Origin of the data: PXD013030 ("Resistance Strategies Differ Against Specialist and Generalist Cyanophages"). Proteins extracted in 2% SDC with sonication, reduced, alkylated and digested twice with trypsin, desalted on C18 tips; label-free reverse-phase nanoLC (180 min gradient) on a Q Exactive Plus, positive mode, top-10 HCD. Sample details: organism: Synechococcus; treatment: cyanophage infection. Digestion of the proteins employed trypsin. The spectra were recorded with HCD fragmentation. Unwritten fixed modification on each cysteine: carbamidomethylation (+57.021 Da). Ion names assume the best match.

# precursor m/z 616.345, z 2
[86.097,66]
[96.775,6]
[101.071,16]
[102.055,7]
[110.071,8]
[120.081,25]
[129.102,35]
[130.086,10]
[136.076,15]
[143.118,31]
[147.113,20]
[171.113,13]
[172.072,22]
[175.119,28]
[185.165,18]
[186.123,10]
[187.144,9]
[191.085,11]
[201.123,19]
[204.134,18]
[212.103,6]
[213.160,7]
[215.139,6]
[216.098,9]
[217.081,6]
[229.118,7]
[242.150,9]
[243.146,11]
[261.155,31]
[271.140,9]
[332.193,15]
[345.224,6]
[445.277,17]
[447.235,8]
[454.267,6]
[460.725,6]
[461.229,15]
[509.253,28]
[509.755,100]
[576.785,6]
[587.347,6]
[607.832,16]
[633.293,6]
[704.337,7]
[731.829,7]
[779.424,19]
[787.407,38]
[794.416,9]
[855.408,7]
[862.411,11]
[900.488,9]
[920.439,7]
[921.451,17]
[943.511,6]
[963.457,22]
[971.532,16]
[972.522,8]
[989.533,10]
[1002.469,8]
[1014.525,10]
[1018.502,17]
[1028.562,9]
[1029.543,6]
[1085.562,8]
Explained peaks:
86.097 imm(L/I)
787.407 b7
129.102 y1-H2O
261.155 y3
120.081 imm(F)
147.113 y1
204.134 y2
445.277 y5
607.832 p-NH3^2
971.532 b9
332.193 y4
243.146 y3-H2O
186.123 y2-H2O
130.086 y1-NH3
900.488 b8
1028.562 b10
242.150 int LAG
Putative peptide: RITGPFDLAGGK
Probability: 85%
PTMs: none
Formula: C55H90N16O16
Theoretical neutral mass: 1230.6721 Da
Explained intensity: 36%
Cleavages seen: 5 of 11
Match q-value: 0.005
Observed mass: 1230.675 Da
Termini: one end was not made by the enzyme
Order not fixed by the main ion series: R1-D7